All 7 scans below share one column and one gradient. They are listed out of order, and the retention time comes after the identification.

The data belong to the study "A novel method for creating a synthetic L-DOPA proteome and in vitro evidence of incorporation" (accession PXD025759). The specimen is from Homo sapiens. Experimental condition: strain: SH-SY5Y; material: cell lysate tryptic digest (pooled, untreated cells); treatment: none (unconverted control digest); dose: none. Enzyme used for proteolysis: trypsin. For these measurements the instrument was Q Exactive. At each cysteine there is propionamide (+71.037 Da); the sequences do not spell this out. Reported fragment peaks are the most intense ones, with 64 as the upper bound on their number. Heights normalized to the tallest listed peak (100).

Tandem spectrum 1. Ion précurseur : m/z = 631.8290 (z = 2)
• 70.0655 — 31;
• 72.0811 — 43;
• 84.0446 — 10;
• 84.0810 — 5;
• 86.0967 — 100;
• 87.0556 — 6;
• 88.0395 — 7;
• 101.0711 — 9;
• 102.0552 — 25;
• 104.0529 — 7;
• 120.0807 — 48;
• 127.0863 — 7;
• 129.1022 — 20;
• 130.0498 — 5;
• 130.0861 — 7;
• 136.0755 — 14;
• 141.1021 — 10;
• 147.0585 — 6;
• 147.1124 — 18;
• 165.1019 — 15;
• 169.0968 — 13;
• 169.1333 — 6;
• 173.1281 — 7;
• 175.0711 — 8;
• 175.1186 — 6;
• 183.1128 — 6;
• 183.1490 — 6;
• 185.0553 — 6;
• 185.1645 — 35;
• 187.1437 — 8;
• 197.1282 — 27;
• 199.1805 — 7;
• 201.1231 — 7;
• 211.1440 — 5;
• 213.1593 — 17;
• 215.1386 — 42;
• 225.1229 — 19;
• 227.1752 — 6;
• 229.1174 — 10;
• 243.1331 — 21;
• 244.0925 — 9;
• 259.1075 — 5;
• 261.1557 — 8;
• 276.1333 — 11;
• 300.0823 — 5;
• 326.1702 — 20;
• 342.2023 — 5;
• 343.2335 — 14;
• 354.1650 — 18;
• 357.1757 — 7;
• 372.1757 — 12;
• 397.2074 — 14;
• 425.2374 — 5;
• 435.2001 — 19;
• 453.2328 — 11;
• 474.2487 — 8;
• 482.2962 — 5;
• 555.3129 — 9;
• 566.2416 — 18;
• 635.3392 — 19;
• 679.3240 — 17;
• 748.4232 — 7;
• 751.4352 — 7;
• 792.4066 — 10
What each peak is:
- immonium V, 72.0811
- immonium E-H2O, 84.0446
- immonium K-NH3, 84.0810
- immonium L/I, 86.0967
- immonium N, 87.0556
- a_1, 102.0552
- immonium M, 104.0529
- y_1-H2O, 129.1022
- y_1-NH3, 130.0861
- y_1, 147.1124
- int VL-CO, 185.1645
- int LL-CO, 199.1805
- int EV-CO, 201.1231
- int VL, 213.1593
- a_2, 215.1386
- b_2-H2O, 225.1229
- int LL, 227.1752
- int EV, 229.1174
- b_2, 243.1331
- y_2, 261.1557
- int LEV, 342.2023
- b_3-H2O, 354.1650
- b_3, 372.1757
- y_3, 435.2001
- b_4-H2O, 453.2328
- y_4, 566.2416
- y_5, 679.3240
- y_6, 792.4066
Candidates, best first:
1. ELEVLLMCNK (0.99)
Likely co-fragmented peptide: APLDIPVPDPVK (2+), giving b_2 169.0968, y_3 343.2335, b_4 397.2074, y_5 555.3129, y_7 751.4352
Retention time: 80.1 min

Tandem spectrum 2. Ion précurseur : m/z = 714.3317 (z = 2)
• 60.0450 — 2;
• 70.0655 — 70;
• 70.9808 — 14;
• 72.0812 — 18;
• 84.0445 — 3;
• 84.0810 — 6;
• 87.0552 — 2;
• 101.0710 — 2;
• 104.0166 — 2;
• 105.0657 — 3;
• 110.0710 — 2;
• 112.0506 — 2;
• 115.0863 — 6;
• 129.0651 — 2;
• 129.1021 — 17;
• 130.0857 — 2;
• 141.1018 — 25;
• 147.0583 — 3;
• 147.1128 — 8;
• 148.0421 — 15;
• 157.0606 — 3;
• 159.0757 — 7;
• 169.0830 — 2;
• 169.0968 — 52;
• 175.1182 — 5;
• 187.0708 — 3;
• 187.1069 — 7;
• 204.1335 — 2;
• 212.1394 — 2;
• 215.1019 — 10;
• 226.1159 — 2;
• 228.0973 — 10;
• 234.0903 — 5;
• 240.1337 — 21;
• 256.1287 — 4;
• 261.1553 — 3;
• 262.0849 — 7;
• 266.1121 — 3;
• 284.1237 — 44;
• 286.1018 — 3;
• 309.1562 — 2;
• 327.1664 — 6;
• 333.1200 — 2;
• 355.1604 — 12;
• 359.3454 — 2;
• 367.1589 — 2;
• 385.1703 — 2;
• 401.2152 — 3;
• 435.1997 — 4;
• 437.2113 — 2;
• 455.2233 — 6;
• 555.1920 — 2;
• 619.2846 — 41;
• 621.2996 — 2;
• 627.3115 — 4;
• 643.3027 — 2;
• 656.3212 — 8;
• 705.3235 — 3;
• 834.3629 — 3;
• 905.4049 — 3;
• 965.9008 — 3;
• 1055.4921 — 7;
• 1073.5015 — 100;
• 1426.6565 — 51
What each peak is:
- immonium S, 60.0450
- immonium P, 70.0655
- immonium Q-NH3, 84.0445
- immonium K-NH3, 84.0810
- immonium Q, 101.0710
- y_1-H2O, 129.1021
- y_1-NH3, 130.0857
- int AP-CO, 141.1018
- y_1, 147.1128
- a_2, 159.0757
- int AP, 169.0968
- b_2, 187.0708
- y_2-NH3, 187.1069
- y_2, 204.1335
- int QP, 226.1159
- int APA, 240.1337
- a_3, 256.1287
- b_3-H2O, 266.1121
- b_3, 284.1237
- a_4, 327.1664
- b_4, 355.1604
- y_4, 435.1997
- int PAASQ, 455.2233
- y_6, 619.2846
- y_13^2+, 621.2996
- p-H2O^2+, 705.3235
- y_9, 905.4049
- y_11-H2O, 1055.4921
- y_11, 1073.5015
Candidates, best first:
1. DAPAPAASQPSGCGK (0.99)
Retention time: 30.8 min

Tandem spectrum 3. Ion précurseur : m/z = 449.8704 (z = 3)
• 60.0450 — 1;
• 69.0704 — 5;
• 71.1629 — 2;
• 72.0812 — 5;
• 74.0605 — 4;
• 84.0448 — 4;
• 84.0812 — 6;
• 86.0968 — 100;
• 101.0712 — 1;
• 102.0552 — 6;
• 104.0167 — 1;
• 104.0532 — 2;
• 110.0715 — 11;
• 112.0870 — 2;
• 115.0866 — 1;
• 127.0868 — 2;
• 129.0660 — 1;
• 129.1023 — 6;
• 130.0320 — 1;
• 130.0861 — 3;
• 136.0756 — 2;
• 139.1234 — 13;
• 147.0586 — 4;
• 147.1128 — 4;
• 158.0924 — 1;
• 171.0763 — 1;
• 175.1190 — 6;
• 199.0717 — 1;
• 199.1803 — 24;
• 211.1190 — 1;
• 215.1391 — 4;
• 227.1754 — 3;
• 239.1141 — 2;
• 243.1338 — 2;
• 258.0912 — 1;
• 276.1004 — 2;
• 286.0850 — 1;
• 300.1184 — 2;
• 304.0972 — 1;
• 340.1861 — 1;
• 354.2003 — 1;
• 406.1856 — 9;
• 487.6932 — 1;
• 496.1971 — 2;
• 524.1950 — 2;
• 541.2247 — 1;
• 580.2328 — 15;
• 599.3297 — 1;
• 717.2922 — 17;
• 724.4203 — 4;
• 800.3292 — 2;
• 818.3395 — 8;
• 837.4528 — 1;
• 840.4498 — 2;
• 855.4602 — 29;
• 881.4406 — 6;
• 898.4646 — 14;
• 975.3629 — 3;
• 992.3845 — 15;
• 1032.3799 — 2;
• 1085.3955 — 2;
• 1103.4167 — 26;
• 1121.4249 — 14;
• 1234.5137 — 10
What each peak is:
- immonium T, 74.0605
- immonium E-H2O, 84.0448
- immonium L/I, 86.0968
- immonium E, 102.0552
- immonium H, 110.0715
- immonium R-NH3, 112.0870
- y_1-NH3, 158.0924
- y_1, 175.1190
- a_2, 199.1803
- int TH-CO, 211.1190
- int IE-CO, 215.1391
- b_2, 227.1754
- int TH, 239.1141
- int IE, 243.1338
- int CT-H2O, 258.0912
- int CT, 276.1004
- int EC-H2O, 286.0850
- int EC, 304.0972
- y_3, 406.1856
- y_7-H2O^2+, 487.6932
- y_4, 580.2328
- y_5, 717.2922
- y_6-H2O, 800.3292
- y_6, 818.3395
- y_7-NH3, 975.3629
- y_7, 992.3845
- y_8-H2O, 1103.4167
- y_8, 1121.4249
- y_9, 1234.5137
Candidates, best first:
1. IIECTHCGCR (0.99)
Retention time: 33.2 min

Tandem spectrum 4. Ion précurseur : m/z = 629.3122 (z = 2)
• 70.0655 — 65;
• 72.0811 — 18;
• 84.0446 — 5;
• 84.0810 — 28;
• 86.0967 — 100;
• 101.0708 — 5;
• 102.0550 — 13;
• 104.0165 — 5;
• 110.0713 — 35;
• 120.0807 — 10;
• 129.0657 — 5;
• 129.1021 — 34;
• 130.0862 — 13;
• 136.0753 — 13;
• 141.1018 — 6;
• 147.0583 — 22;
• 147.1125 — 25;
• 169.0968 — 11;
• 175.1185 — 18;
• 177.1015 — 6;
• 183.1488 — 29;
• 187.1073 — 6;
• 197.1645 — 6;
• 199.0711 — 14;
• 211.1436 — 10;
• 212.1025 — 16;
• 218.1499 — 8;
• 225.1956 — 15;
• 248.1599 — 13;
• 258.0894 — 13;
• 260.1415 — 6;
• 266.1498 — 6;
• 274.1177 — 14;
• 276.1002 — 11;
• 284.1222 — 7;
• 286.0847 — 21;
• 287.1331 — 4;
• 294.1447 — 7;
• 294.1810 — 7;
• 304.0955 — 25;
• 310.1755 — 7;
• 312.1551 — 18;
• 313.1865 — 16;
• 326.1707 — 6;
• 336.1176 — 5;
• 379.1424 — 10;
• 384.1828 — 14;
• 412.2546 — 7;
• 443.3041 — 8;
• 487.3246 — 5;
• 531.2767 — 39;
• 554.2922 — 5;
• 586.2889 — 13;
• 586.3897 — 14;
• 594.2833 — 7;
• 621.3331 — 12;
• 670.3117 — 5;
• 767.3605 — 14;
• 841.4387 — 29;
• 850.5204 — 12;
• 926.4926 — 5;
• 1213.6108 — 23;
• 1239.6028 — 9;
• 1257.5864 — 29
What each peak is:
- immonium P, 70.0655
- immonium V, 72.0811
- immonium E-H2O, 84.0446
- immonium K-NH3, 84.0810
- immonium L/I, 86.0967
- a_1, 102.0550
- y_1-H2O, 129.1021
- y_1-NH3, 130.0862
- y_1, 147.1125
- y_2, 248.1599
- a_2, 276.1002
- int PAD, 284.1222
- b_2-H2O, 286.0847
- b_2, 304.0955
- y_5, 531.2767
- int PNVPAD, 594.2833
- y_8, 841.4387
Candidates, best first:
1. ECIPNVPADTK (0.99)
Retention time: 50.3 min

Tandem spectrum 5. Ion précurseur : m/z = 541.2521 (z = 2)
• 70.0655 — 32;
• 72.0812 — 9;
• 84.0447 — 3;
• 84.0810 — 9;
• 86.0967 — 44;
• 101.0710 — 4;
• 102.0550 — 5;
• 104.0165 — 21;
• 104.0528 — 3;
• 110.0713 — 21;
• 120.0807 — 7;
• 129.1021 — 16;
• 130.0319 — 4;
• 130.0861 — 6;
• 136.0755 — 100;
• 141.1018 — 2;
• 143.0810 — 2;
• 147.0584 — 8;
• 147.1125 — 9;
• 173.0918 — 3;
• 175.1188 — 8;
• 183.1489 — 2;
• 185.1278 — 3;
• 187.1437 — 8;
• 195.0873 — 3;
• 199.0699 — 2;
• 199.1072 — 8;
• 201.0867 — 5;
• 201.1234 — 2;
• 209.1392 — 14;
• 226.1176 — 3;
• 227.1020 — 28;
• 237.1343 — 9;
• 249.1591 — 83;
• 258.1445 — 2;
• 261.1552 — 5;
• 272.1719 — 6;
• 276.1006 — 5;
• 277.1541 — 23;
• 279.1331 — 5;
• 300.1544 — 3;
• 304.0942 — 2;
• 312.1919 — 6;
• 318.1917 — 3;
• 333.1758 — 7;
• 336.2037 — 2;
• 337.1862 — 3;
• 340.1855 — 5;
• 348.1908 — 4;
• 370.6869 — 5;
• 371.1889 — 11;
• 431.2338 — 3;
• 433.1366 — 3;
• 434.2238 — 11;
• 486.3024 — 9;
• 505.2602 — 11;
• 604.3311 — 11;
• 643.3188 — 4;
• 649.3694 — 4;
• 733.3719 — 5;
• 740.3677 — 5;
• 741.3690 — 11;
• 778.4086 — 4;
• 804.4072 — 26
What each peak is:
- immonium P, 70.0655
- immonium E-H2O, 84.0447
- immonium L/I, 86.0967
- immonium E, 102.0550
- immonium Y, 136.0755
- a_1, 147.0584
- y_1, 175.1188
- a_2, 276.1006
- b_2, 304.0942
- int PLT, 312.1919
- b_3, 433.1366
- y_4, 486.3024
- y_5, 649.3694
- y_6, 778.4086
Candidates, best first:
1. CEEYPLTR (0.90)
Likely co-fragmented peptide: YLAEVATGEK (2+), giving y_1 147.1125, b_2 277.1541, y_3 333.1758, b_3 348.1908, y_4 434.2238, y_5 505.2602, y_6 604.3311, y_7 733.3719, y_8 804.4072
Retention time: 46.0 min

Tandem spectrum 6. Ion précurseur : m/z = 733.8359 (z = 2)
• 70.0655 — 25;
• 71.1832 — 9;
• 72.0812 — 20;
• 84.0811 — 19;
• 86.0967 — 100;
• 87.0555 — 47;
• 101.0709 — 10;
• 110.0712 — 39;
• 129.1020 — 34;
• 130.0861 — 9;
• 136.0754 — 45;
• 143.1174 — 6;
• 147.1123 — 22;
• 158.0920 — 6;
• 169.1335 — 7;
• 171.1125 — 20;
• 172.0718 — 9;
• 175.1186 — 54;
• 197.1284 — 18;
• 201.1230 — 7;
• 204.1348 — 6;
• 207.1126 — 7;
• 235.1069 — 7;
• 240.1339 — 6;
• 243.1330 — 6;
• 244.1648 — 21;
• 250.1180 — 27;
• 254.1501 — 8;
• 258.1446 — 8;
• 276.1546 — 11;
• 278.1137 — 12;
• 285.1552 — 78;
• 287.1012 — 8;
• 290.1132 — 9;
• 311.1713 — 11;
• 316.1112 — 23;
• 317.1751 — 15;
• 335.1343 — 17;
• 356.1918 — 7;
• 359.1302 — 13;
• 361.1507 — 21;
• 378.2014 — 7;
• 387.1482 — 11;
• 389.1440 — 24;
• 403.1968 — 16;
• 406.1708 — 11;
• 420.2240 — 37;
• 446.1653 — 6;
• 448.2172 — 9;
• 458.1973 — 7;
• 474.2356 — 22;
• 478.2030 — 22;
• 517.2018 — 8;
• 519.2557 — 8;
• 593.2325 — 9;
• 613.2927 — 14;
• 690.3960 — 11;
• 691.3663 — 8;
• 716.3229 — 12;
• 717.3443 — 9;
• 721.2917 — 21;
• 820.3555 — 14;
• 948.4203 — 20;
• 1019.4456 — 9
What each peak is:
- immonium V, 72.0812
- immonium L/I, 86.0967
- immonium N, 87.0555
- immonium Q, 101.0709
- immonium Y, 136.0754
- a_2, 143.1174
- y_1-NH3, 158.0920
- b_2, 171.1125
- y_1, 175.1186
- b_3, 285.1552
- int GNY, 335.1343
- int GAVQ, 356.1918
- int GNYA, 406.1708
- a_4, 420.2240
- b_4, 448.2172
- y_3, 478.2030
- b_5, 519.2557
- y_4, 593.2325
- y_5, 721.2917
- y_6, 820.3555
- y_8, 948.4203
- y_9, 1019.4456
Candidates, best first:
1. LGNYAGAVQDCER (0.99)
Retention time: 49.7 min

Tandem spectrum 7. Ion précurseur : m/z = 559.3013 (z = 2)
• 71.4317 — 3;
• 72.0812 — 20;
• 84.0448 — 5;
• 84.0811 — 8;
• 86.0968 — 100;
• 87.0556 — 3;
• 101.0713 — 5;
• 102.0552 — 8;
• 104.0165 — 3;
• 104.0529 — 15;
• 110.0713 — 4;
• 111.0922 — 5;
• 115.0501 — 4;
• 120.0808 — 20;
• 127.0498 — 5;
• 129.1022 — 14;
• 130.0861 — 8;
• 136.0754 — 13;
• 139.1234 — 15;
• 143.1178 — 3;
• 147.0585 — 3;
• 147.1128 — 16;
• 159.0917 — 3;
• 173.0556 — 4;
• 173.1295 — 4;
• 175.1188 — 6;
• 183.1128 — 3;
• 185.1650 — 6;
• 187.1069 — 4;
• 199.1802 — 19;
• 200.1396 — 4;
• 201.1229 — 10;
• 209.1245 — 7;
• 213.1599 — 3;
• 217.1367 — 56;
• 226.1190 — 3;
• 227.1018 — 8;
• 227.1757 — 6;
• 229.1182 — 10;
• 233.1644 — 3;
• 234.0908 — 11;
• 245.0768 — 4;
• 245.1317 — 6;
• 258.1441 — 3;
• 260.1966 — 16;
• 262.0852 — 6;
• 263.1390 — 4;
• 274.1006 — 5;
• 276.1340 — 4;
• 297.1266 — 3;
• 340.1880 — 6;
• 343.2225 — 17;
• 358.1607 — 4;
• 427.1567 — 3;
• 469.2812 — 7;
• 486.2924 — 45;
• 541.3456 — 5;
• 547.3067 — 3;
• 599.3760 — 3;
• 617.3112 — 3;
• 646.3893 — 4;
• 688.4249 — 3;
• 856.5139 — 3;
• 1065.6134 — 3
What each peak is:
- immonium E-H2O, 84.0448
- immonium K-NH3, 84.0811
- immonium L/I, 86.0968
- immonium E, 102.0552
- y_1-H2O, 129.1022
- y_1-NH3, 130.0861
- y_1, 147.1128
- a_2, 234.0908
- int GSL, 258.1441
- y_2, 260.1966
- b_2, 262.0852
- int LPE, 340.1880
- y_4, 486.2924
- y_5, 599.3760
- y_8, 856.5139
Candidates, best first:
1. SCGSLLPELK (0.98)
Retention time: 71.5 min